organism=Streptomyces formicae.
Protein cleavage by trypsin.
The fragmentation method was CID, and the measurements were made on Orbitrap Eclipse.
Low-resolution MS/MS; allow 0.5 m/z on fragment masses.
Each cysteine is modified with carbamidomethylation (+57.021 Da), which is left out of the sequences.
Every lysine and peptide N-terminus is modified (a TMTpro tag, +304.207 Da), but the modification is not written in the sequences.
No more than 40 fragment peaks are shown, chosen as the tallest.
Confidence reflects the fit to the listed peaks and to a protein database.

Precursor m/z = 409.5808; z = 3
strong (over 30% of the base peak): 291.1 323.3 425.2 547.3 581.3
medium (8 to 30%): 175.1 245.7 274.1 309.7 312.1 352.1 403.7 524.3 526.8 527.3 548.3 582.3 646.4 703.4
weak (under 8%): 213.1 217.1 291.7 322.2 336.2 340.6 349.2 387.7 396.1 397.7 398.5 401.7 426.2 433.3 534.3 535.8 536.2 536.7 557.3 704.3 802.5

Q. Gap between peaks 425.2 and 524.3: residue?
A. The residue mass of valine (V) is 99.1, which matches the gap of 99.1.

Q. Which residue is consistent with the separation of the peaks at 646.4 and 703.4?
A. Taking the difference yields 57.0, in agreement with glycine (G), residue mass 57.0.

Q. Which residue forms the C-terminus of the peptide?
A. Arginine, R.

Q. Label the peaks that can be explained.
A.
175.1: y1
312.1: y2
425.2: y3
213.1: y3^2
524.3: y4
581.3: y5
291.1: y5^2
340.6: y6^2
397.7: y8^2
433.3: b1
245.7: b2^2
547.3: b3
274.1: b3^2
646.4: b4
703.4: b5
352.1: b5^2
802.5: b6
401.7: b6^2
527.3: b8^2
403.7: precursor-18^3
426.2: y3 iso1
548.3: b3 iso1
582.3: y5 iso1
704.3: b5 iso1

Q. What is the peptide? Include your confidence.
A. QGGVGVLHR, 99%

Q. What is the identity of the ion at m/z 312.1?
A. The signal at m/z 312.1 corresponds to y2, namely the last 2 residues (HR), charge 1+.

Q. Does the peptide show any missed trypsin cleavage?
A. No missed sites.